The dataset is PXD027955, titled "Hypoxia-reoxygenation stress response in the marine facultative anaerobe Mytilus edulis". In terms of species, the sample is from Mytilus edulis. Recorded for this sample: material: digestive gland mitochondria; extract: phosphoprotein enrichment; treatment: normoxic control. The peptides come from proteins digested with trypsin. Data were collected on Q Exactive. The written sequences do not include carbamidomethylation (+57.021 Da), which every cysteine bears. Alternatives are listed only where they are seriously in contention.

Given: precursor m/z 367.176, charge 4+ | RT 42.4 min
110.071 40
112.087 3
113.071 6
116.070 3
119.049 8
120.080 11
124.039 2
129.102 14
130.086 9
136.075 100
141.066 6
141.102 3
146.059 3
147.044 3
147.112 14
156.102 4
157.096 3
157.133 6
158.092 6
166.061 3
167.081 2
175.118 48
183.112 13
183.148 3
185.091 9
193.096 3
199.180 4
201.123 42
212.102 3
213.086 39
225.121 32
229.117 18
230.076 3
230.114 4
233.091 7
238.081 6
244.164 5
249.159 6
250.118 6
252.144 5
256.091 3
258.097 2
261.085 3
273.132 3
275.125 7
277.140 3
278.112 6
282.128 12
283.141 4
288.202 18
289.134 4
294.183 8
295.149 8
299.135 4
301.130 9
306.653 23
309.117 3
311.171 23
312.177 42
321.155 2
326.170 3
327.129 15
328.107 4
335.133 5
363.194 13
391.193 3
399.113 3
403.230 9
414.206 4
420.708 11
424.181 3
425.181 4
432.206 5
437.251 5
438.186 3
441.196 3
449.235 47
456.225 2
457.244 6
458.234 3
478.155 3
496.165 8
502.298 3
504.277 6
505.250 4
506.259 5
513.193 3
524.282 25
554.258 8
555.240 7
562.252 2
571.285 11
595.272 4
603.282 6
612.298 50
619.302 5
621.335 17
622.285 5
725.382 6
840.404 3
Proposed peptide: LDPDNADIYHHR - 99%
Modified residues: none
Matched intensity: 60%
Observed mass: 1464.675 Da
Order not shown by the fragments: L1-D2
Peaks accounted for:
110.071: immonium H
112.087: immonium R-NH3
136.075: immonium Y
158.092: y1-NH3
175.118: y1
185.091: int. DP-CO
201.123: a2
213.086: int. DP
225.121: y3++
229.117: b2
230.076: int. DN
273.132: int. YH-CO
275.125: int. HH
295.149: y2-NH3
301.130: int. YH
306.653: y4++
312.177: y2
326.170: b3
327.129: int. PDN
363.194: y5++
420.708: y6++
432.206: y3-NH3
438.186: int. YHH
441.196: b4
449.235: y3
456.225: y7++
513.193: int. PDNAD
555.240: b5
562.252: y9-NH3++
595.272: y4-NH3
612.298: y4
725.382: y5
840.404: y6